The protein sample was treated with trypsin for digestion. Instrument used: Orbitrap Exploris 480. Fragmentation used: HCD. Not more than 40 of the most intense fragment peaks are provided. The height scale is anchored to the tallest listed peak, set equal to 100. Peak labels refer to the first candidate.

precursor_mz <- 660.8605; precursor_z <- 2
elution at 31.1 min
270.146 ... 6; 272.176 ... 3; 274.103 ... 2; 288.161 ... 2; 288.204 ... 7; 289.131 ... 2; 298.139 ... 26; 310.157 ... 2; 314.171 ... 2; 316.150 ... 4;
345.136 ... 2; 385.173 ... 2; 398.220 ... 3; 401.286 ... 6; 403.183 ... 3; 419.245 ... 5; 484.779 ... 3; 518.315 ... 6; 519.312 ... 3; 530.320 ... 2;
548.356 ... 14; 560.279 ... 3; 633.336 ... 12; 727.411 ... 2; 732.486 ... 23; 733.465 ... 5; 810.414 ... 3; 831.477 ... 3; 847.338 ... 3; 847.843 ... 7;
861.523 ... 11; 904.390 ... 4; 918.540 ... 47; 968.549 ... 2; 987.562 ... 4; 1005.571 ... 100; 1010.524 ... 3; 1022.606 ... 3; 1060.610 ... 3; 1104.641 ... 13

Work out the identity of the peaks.
  1005.571 y9
  918.540 y8
  298.139 b3-H2O
  548.356 y4
  1104.641 y10
  861.523 y7
  288.204 y2
  401.286 y3
  316.150 b3
  987.562 y9-H2O
  403.183 b4
  274.103 internal SGE
  314.171 internal EAL
  385.173 b4-H2O

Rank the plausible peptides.
- DTVSGEALFILR: secure